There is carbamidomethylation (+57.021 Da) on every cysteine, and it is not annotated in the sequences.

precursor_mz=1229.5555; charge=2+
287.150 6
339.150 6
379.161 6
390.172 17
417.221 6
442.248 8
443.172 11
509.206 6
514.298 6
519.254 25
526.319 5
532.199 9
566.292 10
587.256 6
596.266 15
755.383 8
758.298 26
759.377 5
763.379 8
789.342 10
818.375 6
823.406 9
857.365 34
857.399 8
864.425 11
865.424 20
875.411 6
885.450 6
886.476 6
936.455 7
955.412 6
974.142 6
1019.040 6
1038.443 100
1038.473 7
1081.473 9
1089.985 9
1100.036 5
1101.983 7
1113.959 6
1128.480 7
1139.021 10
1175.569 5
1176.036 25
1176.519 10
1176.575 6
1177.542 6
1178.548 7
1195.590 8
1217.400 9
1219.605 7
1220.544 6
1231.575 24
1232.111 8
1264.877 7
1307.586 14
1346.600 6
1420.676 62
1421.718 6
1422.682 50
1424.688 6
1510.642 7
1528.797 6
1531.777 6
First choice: VQQYPFTADQEIPETDWEVY, highly likely
PTMs: none; Formula: C113H156N24O38; Calculated monoisotopic mass: 2457.1012 Da; Precursor error: -1.9 ppm; Matched intensity: 35%; Bond coverage: 7 of 19; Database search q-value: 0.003; Order not fixed by the main ion series: V1-Y4, P5-F6, A8-Q10, P13-D16, W17-Y20
Peak assignments:
b4	519.254
y4	596.266
internal PETDWE	758.298
b6	763.379
b7	864.425
y8	1038.443
b10	1178.548
precursor-H2O^2	1220.544
b11	1307.586
b12	1420.676

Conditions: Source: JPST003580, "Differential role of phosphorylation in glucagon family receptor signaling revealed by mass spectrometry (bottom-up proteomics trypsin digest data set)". Taxon: Homo sapiens. Conditions of this sample: strain: FreeStyle 293-F; material: cells; treatment: vehicle (DMSO); time: 10 min. The protein sample was treated with trypsin for digestion.